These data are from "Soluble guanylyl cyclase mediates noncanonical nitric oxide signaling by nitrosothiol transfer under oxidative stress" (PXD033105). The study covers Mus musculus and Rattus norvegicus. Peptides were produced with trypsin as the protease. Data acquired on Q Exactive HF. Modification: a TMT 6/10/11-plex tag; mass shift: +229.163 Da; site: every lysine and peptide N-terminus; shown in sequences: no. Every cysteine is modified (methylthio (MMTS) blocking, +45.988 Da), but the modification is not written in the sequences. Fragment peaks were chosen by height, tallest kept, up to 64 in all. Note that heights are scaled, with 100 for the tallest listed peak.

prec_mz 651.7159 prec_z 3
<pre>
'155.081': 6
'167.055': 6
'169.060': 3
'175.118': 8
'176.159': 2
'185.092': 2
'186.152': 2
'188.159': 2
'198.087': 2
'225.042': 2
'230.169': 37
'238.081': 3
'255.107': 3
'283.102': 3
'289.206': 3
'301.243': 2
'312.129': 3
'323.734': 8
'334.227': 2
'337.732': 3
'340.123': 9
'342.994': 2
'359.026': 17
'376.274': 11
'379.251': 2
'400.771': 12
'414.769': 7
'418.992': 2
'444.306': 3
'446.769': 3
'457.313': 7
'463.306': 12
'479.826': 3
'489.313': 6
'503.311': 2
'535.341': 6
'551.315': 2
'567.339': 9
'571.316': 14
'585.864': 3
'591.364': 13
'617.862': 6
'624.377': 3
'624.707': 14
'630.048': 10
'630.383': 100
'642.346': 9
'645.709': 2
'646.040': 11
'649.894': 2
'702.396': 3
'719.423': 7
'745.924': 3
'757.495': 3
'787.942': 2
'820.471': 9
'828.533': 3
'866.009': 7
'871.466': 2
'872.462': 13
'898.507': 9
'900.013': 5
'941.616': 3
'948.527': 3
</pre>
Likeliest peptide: SKM(+15.99)AIQTQQSK
Confidence: very strong, 99%
Modifications: oxidation on M3
Calculated mass: 1952.1333 Da
Mass error: -3.8 ppm
Explained intensity: 52%
Bond coverage: 8 of 10
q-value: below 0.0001
Order not fixed by the main ion series: S1-K2, M3-A4
Assignments:
m/z 630.383: prec-CH4SO+++
m/z 230.169: tag ion
m/z 591.364: y3
m/z 463.306: y2
m/z 646.040: prec-NH3+++
m/z 376.274: y1
m/z 820.471: y5
m/z 567.339: b6++
m/z 719.423: y4
m/z 617.862: b7++
m/z 289.206: a1
m/z 941.616: b5-CH4SO
m/z 702.396: y4-NH3
m/z 337.732: b2++
m/z 745.924: b9++
m/z 757.495: b3-CH4SO
m/z 828.533: b4-CH4SO
m/z 948.527: y6
m/z 446.769: b4++
m/z 503.311: b5++
m/z 645.709: prec-H2O+++